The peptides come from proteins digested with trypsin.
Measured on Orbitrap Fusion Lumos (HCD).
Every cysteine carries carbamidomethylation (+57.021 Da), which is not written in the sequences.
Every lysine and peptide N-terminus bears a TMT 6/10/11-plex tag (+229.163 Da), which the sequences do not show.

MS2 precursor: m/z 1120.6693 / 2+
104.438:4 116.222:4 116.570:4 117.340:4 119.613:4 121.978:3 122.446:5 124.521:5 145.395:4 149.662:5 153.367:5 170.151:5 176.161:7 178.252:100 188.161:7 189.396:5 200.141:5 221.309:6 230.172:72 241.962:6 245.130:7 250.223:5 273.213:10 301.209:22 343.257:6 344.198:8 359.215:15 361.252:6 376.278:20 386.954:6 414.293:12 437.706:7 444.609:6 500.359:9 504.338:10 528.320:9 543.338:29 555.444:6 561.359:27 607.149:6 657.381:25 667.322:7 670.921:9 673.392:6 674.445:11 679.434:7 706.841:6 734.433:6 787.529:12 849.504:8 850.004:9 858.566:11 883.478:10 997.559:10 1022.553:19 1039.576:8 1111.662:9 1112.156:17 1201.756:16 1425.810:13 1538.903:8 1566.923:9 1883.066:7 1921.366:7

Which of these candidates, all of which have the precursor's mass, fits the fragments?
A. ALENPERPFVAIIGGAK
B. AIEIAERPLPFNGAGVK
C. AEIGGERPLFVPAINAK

The answer is A, ALENPERPFVAIIGGAK. Counting the matched b and y ions gives 15 for A, 6 for B and 9 for C.

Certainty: 99%
Fragment ions: {"whole tag": 230.172, "internal PF": 245.130, "a1": 273.213, "b1": 301.209, "internal PFV": 344.198, "y1": 376.278, "b2": 414.293, "y3": 504.338, "internal PFVAI": 528.320, "b3": 543.338, "y4": 561.359, "b4": 657.381, "y11-NH3^2": 670.921, "y5": 674.445, "y11^2": 679.434, "y6": 787.529, "y14^2": 849.504, "y14^2 iso1": 850.004, "y7": 858.566, "b6": 883.478, "b7-NH3": 1022.553, "b7": 1039.576, "parent-H2O^2": 1111.662, "parent-NH3^2": 1112.156, "y10": 1201.756, "y13-NH3": 1566.923}